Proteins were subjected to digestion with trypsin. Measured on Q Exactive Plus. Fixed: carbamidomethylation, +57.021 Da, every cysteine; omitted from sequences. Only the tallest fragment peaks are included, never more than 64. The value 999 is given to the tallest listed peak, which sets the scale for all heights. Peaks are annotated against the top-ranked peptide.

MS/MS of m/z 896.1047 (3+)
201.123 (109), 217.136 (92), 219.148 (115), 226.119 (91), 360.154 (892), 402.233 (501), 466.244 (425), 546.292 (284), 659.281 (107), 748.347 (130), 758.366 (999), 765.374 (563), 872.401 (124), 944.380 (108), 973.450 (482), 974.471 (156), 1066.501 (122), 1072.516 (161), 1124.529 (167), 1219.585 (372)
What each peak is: 402.23 -> y4, 546.29 -> y6, 758.37 -> y8, 872.40 -> y9, 973.45 -> y10, 1072.52 -> y11, 1219.59 -> y12, 466.24 -> b3, 765.37 -> b6, 1124.53 -> b9, 748.35 -> b6-NH3, 201.12 -> int(VT), 360.15 -> int(PFD), 659.28 -> int(PAMPFD)
Top candidate: (+43.01)-FFKPAMPFDLMVFVTNPDGSPASK
Posterior probability: 0.40